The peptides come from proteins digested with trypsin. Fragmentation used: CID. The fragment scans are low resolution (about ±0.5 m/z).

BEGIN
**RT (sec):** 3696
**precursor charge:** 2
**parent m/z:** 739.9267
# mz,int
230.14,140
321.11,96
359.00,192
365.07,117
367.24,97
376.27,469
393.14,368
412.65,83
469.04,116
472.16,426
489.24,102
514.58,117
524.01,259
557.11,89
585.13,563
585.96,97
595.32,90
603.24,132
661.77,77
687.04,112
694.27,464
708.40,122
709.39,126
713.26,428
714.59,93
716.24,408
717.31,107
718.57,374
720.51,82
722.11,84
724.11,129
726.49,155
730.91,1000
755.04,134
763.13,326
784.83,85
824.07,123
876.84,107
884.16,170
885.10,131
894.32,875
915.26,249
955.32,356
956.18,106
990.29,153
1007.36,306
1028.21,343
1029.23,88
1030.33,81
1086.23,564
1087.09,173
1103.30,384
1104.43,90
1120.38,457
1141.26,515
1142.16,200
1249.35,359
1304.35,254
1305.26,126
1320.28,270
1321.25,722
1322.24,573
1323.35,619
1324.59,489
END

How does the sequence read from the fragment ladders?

Neutral mass 1477.839 Da (precursor m/z 739.9267, 2+).

Series: y; read from: C-terminus; start: water plus a proton (19.018):
y1 376.27: +357.25 = K(+229.16)
y2 489.24: +112.97 = L/I
y3 603.24: +114.00 = N
y4 763.13: +159.89 = C(+57.02)
y5 894.32: +131.19 = M
y6 1007.36: +113.04 = L/I
y7 1120.38: +113.02 = L/I
Step from the final y ion to the whole peptide (MH+): 358.47 = E with the terminal +229.16

Beginning at a proton (1.007), read the b ions from the N-terminus:
b1 359.00: +357.99 = E with the terminal +229.16
b2 472.16: +113.16 = L/I
b3 585.13: +112.97 = L/I
b4 716.24: +131.11 = M
b6 990.29: +274.05 = a gap consistent with C(+57.02) + N, or H + H
b7 1103.30: +113.01 = L/I
MH+ less water exceeds the last b ion by 357.54, corresponding to K(+229.16)

Match: [+229.1629]-ELIMC[+57.0215]NIK[+229.1629], calculated mass 1477.840 Da. Note that the steps do not separate L from I.

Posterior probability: 0.99
Annotation: [(730.91, "precursor-H2O^2"), (894.32, "y5"), (585.13, "b3"), (376.27, "y1"), (1120.38, "y7"), (472.16, "b2"), (716.24, "b4"), (1103.30, "b7"), (763.13, "y4"), (1007.36, "y6"), (359.00, "b1"), (990.29, "b6"), (603.24, "y3"), (717.31, "b4 iso1"), (489.24, "y2"), (585.96, "b3 iso1"), (1104.43, "b7 iso1"), (557.11, "a3")]